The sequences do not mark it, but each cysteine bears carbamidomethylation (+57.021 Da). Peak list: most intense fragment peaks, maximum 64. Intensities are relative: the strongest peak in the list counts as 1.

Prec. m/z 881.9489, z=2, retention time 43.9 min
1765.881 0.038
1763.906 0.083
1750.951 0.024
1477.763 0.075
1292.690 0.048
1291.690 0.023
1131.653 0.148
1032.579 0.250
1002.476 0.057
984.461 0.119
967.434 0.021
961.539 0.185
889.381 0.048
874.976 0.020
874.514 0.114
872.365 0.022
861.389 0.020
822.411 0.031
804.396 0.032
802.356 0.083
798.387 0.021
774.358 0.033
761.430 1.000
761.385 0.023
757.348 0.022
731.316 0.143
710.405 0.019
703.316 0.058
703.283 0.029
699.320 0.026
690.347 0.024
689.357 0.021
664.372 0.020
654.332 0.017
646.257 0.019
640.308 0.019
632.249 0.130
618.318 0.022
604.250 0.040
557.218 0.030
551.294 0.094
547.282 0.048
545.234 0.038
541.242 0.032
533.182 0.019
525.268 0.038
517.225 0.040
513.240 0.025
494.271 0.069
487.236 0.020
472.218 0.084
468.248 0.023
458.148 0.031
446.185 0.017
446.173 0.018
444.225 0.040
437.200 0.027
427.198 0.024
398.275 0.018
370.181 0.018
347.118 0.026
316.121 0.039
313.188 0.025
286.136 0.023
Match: GVEWCVASIPLGGYVR, 50%; GVEWCVASLPLGGYVR, 50%
These differ only by I and L, which have the same mass.
Labelled peaks (first sequence): 494.27 = y4+, 551.29 = y5+, 664.37 = y6+, 761.43 = y7+, 874.51 = y8+, 961.54 = y9+, 1032.58 = y10+, 1131.65 = y11+, 1291.69 = y12+, 1477.76 = y13+, 286.14 = b3+, 472.22 = b4+, 632.25 = b5+, 731.32 = b6+, 802.36 = b7+, 889.38 = b8+, 1002.48 = b9+, 984.46 = b9-H2O+, 444.23 = a4+, 604.25 = a5+, 774.36 = a7+, 861.39 = a8+, 347.12 = int(WC), 446.19 = int(WCV), 517.23 = int(WCVA)

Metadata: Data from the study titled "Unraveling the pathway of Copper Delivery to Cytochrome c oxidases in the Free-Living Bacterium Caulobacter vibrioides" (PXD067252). The sample was sourced from Caulobacter vibrioides NA1000. Sample details: strain: NA1000; material: whole cells. Enzymatic digestion was performed using trypsin. Instrument = timsTOF Pro.